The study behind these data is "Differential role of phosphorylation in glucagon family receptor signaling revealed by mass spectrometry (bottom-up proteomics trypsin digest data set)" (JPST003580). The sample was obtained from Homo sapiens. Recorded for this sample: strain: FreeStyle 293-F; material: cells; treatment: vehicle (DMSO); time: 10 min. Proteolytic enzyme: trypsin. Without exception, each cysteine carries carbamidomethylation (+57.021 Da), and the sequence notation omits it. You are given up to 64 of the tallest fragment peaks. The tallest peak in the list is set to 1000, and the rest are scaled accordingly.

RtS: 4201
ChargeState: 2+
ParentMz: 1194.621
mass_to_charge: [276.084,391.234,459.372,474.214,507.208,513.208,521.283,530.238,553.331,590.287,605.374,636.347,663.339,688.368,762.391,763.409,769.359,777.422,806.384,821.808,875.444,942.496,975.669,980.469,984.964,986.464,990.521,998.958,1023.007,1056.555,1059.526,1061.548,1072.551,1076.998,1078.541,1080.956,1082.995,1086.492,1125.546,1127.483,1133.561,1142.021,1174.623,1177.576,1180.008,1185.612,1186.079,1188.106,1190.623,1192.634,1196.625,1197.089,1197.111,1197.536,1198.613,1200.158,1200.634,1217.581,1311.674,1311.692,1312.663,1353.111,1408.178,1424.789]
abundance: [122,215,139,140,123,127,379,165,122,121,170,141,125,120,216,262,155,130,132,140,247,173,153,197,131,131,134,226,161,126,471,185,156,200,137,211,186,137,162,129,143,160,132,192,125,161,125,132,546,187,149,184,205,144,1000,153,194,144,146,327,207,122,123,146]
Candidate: SLAVEYVDSLLPENPLQEPFK [0.50]
Peaks accounted for:
ion	m/z
y3	391.234
internal EYVD	507.208
b6	663.339
b7	762.391
b10-H2O	1059.526
precursor-H2O(2+)	1185.612
b11	1190.623
y10	1198.613
y11	1311.692
y12	1424.789